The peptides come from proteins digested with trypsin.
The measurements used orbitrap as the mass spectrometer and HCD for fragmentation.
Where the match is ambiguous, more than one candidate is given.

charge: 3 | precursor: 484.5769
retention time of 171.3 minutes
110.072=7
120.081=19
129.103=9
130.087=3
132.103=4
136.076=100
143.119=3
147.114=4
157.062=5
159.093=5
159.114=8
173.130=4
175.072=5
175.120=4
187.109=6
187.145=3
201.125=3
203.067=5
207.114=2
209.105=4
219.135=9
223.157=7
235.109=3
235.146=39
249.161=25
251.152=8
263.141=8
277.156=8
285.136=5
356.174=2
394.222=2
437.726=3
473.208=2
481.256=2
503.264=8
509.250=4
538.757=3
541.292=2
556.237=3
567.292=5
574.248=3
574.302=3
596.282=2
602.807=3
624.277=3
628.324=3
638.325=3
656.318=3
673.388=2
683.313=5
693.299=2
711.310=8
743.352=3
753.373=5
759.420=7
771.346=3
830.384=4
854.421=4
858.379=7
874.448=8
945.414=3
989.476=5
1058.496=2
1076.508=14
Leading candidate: IYVSDDGKAHFSI (0.99)
Molecular formula: C66H98N16O21 | Calculated mass: 1450.7092 Da | Backbone bonds with an ion: 9 of 12 | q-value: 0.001 | Specificity: one end was not made by the enzyme | Order taken from the database: I1-Y2, G7-K8, H10-F11
Fragment matches:
110.072 immonium H
120.081 immonium F
132.103 y(1)
136.076 immonium Y
159.114 VS-CO internal
175.072 SD-CO internal
187.109 VS internal
201.125 y(2)-H2O
203.067 SD internal
207.114 FS-CO internal
209.105 AH internal
219.135 y(2)
235.109 FS internal
235.146 YV-CO internal
249.161 a(2)
263.141 YV internal
277.156 b(2)
285.136 HF internal
356.174 AHF internal
394.222 GKAH internal
437.726 y(8)++
503.264 y(4)
538.757 y(10)++
574.302 y(5)
759.420 y(7)
874.448 y(8)
989.476 y(9)
1058.496 y(10)-H2O
1076.508 y(10)